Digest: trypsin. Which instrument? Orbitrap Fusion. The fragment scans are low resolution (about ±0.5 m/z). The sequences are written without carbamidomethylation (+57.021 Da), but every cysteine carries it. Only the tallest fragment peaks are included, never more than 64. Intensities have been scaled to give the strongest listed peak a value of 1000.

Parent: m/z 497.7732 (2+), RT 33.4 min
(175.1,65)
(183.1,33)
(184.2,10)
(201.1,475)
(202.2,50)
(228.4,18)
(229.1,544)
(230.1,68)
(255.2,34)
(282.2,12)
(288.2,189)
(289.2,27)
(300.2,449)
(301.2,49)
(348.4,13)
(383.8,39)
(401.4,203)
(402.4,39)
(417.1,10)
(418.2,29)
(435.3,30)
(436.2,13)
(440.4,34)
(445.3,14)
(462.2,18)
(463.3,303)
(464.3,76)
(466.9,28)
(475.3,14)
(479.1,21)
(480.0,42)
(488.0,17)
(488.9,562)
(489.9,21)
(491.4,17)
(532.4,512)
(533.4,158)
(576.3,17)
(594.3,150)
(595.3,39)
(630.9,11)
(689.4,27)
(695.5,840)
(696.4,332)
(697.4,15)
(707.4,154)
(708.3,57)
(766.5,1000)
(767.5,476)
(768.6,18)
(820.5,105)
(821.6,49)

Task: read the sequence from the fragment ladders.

Since the precursor at m/z 497.7732 has charge 2+, its neutral mass is 993.532 Da.

Reading from the C-terminal end, the y series starts at water plus a proton (19.018):
y1 175.1: +156.1 = R
y2 288.2: +113.1 = L/I
y3 401.4: +113.2 = L/I
y4 532.4: +131.0 = M
y5 695.5: +163.1 = Y
y6 766.5: +71.0 = A
What remains between the final y ion and the whole peptide (MH+)? 228.0 = possibly D + L/I, or E + V, or M + P, or N + N

b series (read from the N-terminus; start 1.007, a proton):
b2 229.1: +228.1 = possibly D + L/I, or E + V, or M + P, or N + N
b3 300.2: +71.1 = A
b4 463.3: +163.1 = Y
b5 594.3: +131.0 = M
b6 707.4: +113.1 = L/I
b7 820.5: +113.1 = L/I
(MH+ - H2O) less the final b ion: 156.0 = R

Reading, N- to C-terminus: {228.1}AYMLLR (unresolved stretches are given as masses). L stands for leucine or isoleucine, which have the same mass.

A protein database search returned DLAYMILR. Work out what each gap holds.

DL weighs 228.111, for the gap of 228.1.
The whole peptide comes to 993.532 Da, against 993.532 measured.

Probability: 0.99
Fragment ions: 175.1 = y1 | 288.2 = y2 | 401.4 = y3 | 532.4 = y4 | 695.5 = y5 | 766.5 = y6 | 383.8 = y6^2 | 440.4 = y7^2 | 229.1 = b2 | 300.2 = b3 | 463.3 = b4 | 594.3 = b5 | 707.4 = b6 | 820.5 = b7 | 445.3 = b4-H2O | 576.3 = b5-H2O | 689.4 = b6-H2O | 201.1 = a2 | 435.3 = a4 | 488.9 = parent-H2O^2 | 402.4 = y3 iso1 | 464.3 = b4 iso1 | 533.4 = y4 iso1 | 595.3 = b5 iso1 | 696.4 = y5 iso1 | 708.3 = b6 iso1 | 767.5 = y6 iso1 | 821.6 = b7 iso1